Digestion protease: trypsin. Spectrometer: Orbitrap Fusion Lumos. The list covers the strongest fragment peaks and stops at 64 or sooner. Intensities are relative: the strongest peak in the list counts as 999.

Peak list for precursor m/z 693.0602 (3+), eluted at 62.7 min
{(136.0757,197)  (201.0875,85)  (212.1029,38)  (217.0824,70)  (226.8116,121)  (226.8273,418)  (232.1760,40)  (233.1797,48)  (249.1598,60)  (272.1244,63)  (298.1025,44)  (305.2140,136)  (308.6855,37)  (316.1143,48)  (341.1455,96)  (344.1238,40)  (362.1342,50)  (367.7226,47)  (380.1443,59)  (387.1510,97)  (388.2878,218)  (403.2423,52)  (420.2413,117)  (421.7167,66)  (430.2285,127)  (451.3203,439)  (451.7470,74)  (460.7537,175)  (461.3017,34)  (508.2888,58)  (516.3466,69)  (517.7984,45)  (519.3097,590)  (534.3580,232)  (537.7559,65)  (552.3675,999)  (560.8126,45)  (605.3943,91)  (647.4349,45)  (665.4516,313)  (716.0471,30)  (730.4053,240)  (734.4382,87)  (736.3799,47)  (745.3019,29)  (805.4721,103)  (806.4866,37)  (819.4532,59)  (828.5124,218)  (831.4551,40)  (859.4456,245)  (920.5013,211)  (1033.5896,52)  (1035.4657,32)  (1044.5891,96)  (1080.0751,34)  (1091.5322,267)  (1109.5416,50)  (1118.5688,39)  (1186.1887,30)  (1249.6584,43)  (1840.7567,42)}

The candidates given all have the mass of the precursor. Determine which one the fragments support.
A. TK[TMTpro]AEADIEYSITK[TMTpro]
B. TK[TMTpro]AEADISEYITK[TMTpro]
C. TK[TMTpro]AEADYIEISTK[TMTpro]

TK[TMTpro]AEADISEYITK[TMTpro], listed as B.

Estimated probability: 0.99
Explained peaks:
451.3203: y1 +K[TMTpro]
552.3675: y2 +T
665.4516: y3 +I
828.5124: y4 +Y
1044.5891: y6 +SE
534.3580: b2 +TK[TMTpro]
605.3943: b3 +A
734.4382: b4 +E
367.7226: b4++
805.4721: b5 +A
403.2423: b5++
920.5013: b6 +D
460.7537: b6++
1033.5896: b7 +I
560.8126: b8++ +S
1249.6584: b9 +E
647.4349: y3-H2O
516.3466: b2-H2O
451.7470: b6-H2O++
508.2888: b7-H2O++
201.0875: internal AE
217.0824: internal SE
272.1244: internal AEA
298.1025: internal EAD-H2O
316.1143: internal EAD
362.1342: internal SEY-H2O
380.1443: internal SEY
387.1510: internal AEAD
136.0757: immonium Y
305.2140: tag ion